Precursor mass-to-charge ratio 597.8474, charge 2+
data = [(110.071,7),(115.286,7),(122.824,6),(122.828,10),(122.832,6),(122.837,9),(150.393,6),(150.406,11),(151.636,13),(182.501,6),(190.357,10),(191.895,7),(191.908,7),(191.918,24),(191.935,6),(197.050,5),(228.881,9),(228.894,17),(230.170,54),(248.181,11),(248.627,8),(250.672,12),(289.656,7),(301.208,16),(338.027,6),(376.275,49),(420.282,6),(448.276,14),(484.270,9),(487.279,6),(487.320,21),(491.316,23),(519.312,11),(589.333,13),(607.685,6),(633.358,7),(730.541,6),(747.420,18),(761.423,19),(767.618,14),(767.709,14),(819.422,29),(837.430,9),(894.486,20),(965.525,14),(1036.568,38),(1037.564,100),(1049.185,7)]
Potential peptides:
1. [TMT6plex]-AFANADK[TMT6plex] (very high, 98%)
PTMs: a TMT 6/10/11-plex tag on the N-terminus and a TMT 6/10/11-plex tag on K7
Theoretical neutral mass: 1193.6810 Da
Explained intensity: 36%
Bonds covered: 5 of 6
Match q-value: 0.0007
From protein: Probable DNA-directed RNA polymerase subunit delta (rpoE, A0A6N2ZCW5)
Residues: 8-14
Taxon: Lacticaseibacillus rhamnosus
Observed mass: 1193.680 Da
Fragment matches: {"230.17": "tag ion", "301.21": "b1", "376.28": "y1", "420.28": "a2", "448.28": "b2", "491.32": "a3", "519.31": "b3", "589.33": "precursor-NH3 2+", "633.36": "b4", "747.42": "y5", "819.42": "b6", "894.49": "y6"}

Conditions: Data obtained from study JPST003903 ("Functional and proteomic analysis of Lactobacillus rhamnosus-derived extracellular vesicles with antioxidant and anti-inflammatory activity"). Species: Lacticaseibacillus rhamnosus. Sample conditions: strain: BS-Pro-8 (KCTC 15876BP); material: bacterial vesicles (extracellular vesicles and cell-derived vesicles, pooled); method: TMT 6-plex, nano-LC C18, Orbitrap Exploris 480; tmt channels: extracellular vesicles and cell-derived vesicles. Protease used: trypsin. Fragmentation type: HCD.